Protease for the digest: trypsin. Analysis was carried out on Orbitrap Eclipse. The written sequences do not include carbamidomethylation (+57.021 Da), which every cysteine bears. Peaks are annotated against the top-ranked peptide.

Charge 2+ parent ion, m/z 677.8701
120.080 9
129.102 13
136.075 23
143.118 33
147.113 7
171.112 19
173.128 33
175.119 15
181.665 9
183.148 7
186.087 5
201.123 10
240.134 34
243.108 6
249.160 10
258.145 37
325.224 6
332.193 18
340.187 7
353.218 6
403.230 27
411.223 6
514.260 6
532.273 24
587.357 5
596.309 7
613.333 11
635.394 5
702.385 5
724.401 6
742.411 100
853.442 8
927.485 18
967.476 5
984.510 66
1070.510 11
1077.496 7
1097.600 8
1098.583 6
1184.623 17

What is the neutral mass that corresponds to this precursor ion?
1353.726 Da [(m/z − 1.00728) × 2].

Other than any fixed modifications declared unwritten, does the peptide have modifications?
No modification to report.

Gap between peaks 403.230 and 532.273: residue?
The gap equals 129.043 and corresponds to glutamate (E), which has a residue mass of 129.043.

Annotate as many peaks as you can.
- y1, 147.113
- y3, 332.193
- y4, 403.230
- y5, 532.273
- y7, 742.411
- y9, 927.485
- y10, 984.510
- y11, 1097.600
- y12, 1184.623
- b2, 171.112
- b3, 258.145
- b7, 613.333
- y1-H2O, 129.102
- y5-H2O, 514.260
- y7-H2O, 724.401
- y8-NH3, 853.442
- y10-NH3, 967.476
- b3-H2O, 240.134
- b4-H2O, 353.218
- b7-NH3, 596.309
- a2, 143.118
- int. SL-CO, 173.128
- int. GQ, 186.087
- int. SL, 201.123
- int. GGQ, 243.108
- int. PIE, 340.187
- int. PIEA, 411.223

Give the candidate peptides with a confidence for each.
- AVSLGGQPIEAGQK	very high, 99%

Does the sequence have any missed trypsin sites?
No missed sites.